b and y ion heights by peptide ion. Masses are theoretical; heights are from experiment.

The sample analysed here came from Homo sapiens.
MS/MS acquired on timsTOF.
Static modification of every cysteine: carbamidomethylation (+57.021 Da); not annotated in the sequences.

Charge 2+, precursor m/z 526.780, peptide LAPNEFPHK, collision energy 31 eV
mz:381.224 ab:759 ion:y3
mz:525.267 ab:318 ion:b5
mz:528.293 ab:391 ion:y4
mz:657.336 ab:129 ion:y5
mz:672.335 ab:649 ion:b6
mz:769.388 ab:999 ion:b7
mz:771.378 ab:847 ion:y6
mz:868.431 ab:525 ion:y7
mz:906.447 ab:51 ion:b8

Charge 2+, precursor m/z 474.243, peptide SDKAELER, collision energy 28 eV
mz:175.119 ab:999 ion:y1
mz:304.162 ab:601 ion:y2
mz:402.198 ab:804 ion:b4
mz:417.246 ab:707 ion:y3
mz:531.241 ab:366 ion:b5
mz:546.288 ab:950 ion:y4
mz:644.325 ab:439 ion:b6
mz:773.368 ab:171 ion:b7
mz:860.447 ab:544 ion:y7

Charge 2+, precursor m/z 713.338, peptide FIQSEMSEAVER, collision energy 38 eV
mz:389.218 ab:669 ion:b3
mz:403.230 ab:858 ion:y3
mz:474.267 ab:735 ion:y4
mz:476.250 ab:462 ion:b4
mz:603.310 ab:462 ion:y5
mz:605.293 ab:584 ion:b5
mz:690.342 ab:452 ion:y6
mz:821.382 ab:999 ion:y7
mz:823.365 ab:396 ion:b7
mz:950.425 ab:707 ion:y8
mz:952.408 ab:434 ion:b8
mz:1037.457 ab:434 ion:y9
mz:1165.515 ab:519 ion:y10